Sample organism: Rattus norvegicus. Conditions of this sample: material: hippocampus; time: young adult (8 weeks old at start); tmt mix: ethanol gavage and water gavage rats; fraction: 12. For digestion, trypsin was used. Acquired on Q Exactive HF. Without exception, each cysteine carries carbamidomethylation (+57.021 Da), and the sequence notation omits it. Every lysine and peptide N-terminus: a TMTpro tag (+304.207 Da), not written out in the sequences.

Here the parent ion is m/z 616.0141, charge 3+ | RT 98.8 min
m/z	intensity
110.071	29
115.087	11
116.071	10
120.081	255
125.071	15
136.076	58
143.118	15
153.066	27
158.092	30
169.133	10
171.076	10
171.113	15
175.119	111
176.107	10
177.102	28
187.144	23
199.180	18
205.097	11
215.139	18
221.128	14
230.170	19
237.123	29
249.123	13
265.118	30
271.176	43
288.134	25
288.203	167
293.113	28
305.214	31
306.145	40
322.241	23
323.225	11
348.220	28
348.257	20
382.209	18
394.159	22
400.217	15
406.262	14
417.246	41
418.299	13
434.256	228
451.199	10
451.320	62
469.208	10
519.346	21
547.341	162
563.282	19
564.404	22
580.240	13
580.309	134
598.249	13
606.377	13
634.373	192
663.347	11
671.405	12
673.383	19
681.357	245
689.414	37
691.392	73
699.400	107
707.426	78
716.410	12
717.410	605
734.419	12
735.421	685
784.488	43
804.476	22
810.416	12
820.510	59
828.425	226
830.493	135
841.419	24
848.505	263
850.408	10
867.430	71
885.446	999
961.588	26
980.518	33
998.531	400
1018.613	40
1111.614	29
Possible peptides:
1. ELSTILGFTYEIR, 99%
Modifications: only the fixed ones
Molecular formula: C79[13C]7H137N17[15N]2O25
Theoretical neutral mass: 1845.0209 Da
Mass error: -0.2 ppm
Intensity explained: 88%
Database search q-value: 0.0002
Measured neutral mass: 1845.020 Da
Peak annotations:
885.446 y7
735.421 b4
717.410 b4-H2O
998.531 y8
848.505 b5
120.081 immonium F
681.357 y5
434.256 b1
828.425 y6
634.373 b3
288.203 y2
547.341 b2
830.493 b5-H2O
580.309 y4
175.119 y1
707.426 a4
867.430 y7-H2O
820.510 a5
136.076 immonium Y
271.176 y2-NH3
417.246 y3
306.145 int. GFT
1018.613 b7
980.518 y8-H2O
305.214 intact tag
158.092 y1-NH3
265.118 int. TY
237.123 int. TY-CO
1111.614 y9
177.102 int. GF-CO
293.113 int. YE
961.588 b6
288.134 int. GFT-H2O
187.144 int. TI-CO
394.159 int. TYE
519.346 a2
563.282 y4-NH3
215.139 int. TI
171.113 int. LG
143.118 int. LG-CO
400.217 y3-NH3
406.262 a1
221.128 int. FT-CO
606.377 a3
249.123 int. FT
810.416 y6-H2O
205.097 int. GF
663.347 y5-H2O
469.208 int. GFTY